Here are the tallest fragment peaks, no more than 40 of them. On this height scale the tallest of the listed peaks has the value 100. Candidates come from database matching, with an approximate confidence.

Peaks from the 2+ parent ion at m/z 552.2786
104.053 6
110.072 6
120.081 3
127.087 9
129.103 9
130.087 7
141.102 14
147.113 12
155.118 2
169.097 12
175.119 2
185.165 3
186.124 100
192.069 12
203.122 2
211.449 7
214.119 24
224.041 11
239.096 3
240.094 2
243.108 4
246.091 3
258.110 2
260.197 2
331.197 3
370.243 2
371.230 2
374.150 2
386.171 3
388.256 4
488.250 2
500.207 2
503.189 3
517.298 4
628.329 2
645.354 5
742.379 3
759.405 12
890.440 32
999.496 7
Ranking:
1. NVMNQEQIK: secure, 99%
Modified residues: none | Chemical formula: C45H78N14O16S | Precursor mass error: -1.3 ppm | Intensity explained: 70% | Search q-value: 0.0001
Identified fragments:
immonium M 104.053
y1-H2O 129.103
y1-NH3 130.087
y1 147.113
a2 186.124
b2 214.119
internal NQ 243.108
internal MN 246.091
internal QE 258.110
y2 260.197
y3-H2O 370.243
y3-NH3 371.230
internal MNQ 374.150
y3 388.256
internal NQEQ 500.207
internal MNQE 503.189
y4 517.298
y5-NH3 628.329
y5 645.354
y6-NH3 742.379
y6 759.405
y7 890.440

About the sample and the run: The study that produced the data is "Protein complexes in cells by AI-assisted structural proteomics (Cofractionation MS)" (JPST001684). The specimen is from Bacillus subtilis subsp. subtilis str. 168. Recorded for this sample: strain: 168. The peptides result from digestion with trypsin. Measured on Q Exactive.